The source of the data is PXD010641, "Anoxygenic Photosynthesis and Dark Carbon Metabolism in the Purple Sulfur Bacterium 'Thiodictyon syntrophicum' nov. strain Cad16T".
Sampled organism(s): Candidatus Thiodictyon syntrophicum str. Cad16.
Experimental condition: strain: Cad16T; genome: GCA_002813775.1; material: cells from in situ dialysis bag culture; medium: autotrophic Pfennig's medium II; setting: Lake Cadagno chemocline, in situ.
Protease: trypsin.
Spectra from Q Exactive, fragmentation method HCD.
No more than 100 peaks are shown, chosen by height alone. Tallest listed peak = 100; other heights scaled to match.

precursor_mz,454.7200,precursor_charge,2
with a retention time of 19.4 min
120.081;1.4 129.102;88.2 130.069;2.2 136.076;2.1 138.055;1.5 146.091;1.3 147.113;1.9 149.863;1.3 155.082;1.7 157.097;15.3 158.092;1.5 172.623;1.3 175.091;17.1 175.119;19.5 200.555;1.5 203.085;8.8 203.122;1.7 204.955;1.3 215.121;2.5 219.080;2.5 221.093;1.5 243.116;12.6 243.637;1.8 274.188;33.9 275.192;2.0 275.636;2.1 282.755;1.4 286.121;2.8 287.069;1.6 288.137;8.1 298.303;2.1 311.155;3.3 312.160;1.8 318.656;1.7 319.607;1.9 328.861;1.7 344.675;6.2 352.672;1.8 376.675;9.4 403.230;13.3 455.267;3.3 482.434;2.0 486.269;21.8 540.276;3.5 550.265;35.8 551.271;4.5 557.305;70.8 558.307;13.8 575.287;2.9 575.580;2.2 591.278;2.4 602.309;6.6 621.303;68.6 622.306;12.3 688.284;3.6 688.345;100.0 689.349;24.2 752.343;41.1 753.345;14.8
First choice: GVMAM(+15.99)EVR
Confidence in the match: 99%
Monoisotopic mass: 907.4256 Da
Precursor error: -0.1 ppm
Matched intensity: 89%
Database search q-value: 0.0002
Precursor neutral mass: 907.425 Da
Order not shown by the fragments: G1-V2
Explained peaks: 129.102 = a2 | 157.097 = b2 | 158.092 = y1-NH3 | 175.091 = internal MA-CO | 175.119 = y1 | 203.085 = internal MA | 219.080 = internal AM(+15.99) | 243.637 = y4-CH4SO^2 | 274.188 = y2 | 275.192 = y2 isotope | 275.636 = y4^2 | 288.137 = b3 | 311.155 = y5^2 | 344.675 = y6-CH4SO^2 | 376.675 = y6^2 | 403.230 = y3 | 486.269 = y4-CH4SO | 550.265 = y4 | 551.271 = y4 isotope | 557.305 = y5-CH4SO | 558.307 = y5-CH4SO isotope | 621.303 = y5 | 622.306 = y5 isotope | 688.345 = y6-CH4SO | 689.349 = y6-CH4SO isotope | 752.343 = y6 | 753.345 = y6 isotope